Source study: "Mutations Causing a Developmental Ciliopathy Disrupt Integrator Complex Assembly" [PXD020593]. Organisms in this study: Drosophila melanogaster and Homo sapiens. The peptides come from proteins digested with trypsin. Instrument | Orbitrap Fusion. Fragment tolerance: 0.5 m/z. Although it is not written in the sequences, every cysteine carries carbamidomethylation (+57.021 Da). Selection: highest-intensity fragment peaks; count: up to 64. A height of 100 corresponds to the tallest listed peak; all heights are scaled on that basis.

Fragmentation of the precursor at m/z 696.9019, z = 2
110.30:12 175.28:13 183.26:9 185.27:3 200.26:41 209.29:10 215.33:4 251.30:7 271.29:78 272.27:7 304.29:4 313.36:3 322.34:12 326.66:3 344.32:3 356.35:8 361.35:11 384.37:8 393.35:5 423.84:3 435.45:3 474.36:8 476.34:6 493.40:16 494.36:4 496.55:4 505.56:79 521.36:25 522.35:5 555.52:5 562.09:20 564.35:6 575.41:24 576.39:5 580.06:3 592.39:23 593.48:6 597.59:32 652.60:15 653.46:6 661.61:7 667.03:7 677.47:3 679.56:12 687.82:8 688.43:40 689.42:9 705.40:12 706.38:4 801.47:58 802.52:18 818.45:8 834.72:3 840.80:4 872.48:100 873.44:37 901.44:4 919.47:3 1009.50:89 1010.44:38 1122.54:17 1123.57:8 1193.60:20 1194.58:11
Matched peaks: H immonium = 110.30; y1 = 175.28; b2-NH3 = 183.26; b2 = 200.26; b3 = 271.29; y2 = 304.29; a4 = 356.35; y3 = 361.35; b4 = 384.37; y4 = 474.36; a5 = 493.40; y9++ = 505.56; b5 = 521.36; b5 iso1 = 522.35; y10++ = 562.09; a6 = 564.35; y5 = 575.41; y5 iso1 = 576.39; b6 = 592.39; b6 iso1 = 593.48; y11++ = 597.59; y12-H2O++ = 652.60; y12++ = 661.61; a7 = 677.47; y6 = 688.43; y6 iso1 = 689.42; b7 = 705.40; b7 iso1 = 706.38; y7 = 801.47; y7 iso1 = 802.52; b8 = 818.45; y8 = 872.48; y8 iso1 = 873.44; b9-H2O = 901.44; b9 = 919.47; y9 = 1009.50; y9 iso1 = 1010.44; y10 = 1122.54; y10 iso1 = 1123.57; y11 = 1193.60; y11 iso1 = 1194.58
Proposed sequence: AQALHALLTLGER - near certain
Modified residues: none
Calculated mass: 1391.7885 Da
Mass error: +0.5 ppm
Matched intensity: 88%
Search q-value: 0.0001
Neutral mass: 1391.789 Da
Order not fixed by the main ion series: none